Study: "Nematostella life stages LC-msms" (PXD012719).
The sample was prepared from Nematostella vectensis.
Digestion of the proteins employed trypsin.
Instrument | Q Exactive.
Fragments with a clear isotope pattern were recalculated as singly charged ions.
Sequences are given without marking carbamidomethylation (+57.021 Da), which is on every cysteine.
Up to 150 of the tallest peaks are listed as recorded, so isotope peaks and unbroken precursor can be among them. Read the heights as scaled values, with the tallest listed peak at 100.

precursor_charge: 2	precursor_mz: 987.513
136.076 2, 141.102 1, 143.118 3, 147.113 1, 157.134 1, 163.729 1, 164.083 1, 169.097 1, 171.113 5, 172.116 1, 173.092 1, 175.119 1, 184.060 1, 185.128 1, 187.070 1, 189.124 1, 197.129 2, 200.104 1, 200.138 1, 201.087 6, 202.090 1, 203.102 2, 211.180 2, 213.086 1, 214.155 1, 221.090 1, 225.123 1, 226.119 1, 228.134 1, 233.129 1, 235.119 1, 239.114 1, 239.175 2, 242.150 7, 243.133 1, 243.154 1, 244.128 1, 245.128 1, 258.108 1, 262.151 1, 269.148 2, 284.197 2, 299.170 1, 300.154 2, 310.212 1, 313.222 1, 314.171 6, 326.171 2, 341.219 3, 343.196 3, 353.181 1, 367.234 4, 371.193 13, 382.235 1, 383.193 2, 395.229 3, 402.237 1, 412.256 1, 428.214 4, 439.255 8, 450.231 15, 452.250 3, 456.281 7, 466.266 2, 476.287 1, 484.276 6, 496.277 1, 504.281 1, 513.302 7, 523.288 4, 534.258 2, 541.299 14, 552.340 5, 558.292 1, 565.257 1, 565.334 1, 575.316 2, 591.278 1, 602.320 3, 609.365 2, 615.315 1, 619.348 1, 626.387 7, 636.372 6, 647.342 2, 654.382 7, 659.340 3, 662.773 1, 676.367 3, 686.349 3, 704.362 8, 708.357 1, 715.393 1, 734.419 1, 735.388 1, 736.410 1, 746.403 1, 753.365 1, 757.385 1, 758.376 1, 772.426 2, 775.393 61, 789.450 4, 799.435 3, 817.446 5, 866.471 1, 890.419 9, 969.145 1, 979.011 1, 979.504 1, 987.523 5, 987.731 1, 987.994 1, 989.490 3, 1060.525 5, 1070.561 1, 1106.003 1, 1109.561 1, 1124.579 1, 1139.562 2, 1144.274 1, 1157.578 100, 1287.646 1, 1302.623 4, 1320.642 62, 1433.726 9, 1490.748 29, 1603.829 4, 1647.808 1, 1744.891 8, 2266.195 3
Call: GIAELGIYPAVDPLDSTSR, probability 99%
Molecular formula: C87H140N22O30
Calculated monoisotopic mass: 1973.0106 Da
Species: Nematostella vectensis
Peak labels: 136.08 immonium Y, 141.10 int. PA-28, 143.12 a2, 157.13 int. IA-28, 169.10 int. PA, 171.11 b2, 172.12 b2 isotope, 173.09 int. AE-28, 175.12 y1, 185.13 int. IA, 201.09 int. AE, 202.09 int. AE isotope, 213.09 int. DP, 214.16 a3, 225.12 int. EL-18, 242.15 b3, 243.13 int. EL, 243.15 b3 isotope, 262.15 y2, 284.20 int. LGI, 300.15 int. ELG, 314.17 int. IAE, 326.17 int. DPL, 343.20 a4, 353.18 b4-18, 371.19 b4, 383.19 int. PAVD, 450.23 y4, 456.28 a5, 466.27 b5-18, 484.28 b5, 513.30 a6, 523.29 b6-18, 541.30 b6, 565.26 y5, 626.39 a7, 636.37 b7-18, 654.38 b7, 708.36 y13-18^2+, 757.39 y7-18, 775.39 y7, 789.45 a8, 799.44 b8-18, 817.45 b8, 890.42 y8, 989.49 y9, 1060.53 y10, 1139.56 y11-18, 1157.58 y11, 1302.62 y12-18, 1320.64 y12, 1433.73 y13, 1490.75 y14, 1603.83 y15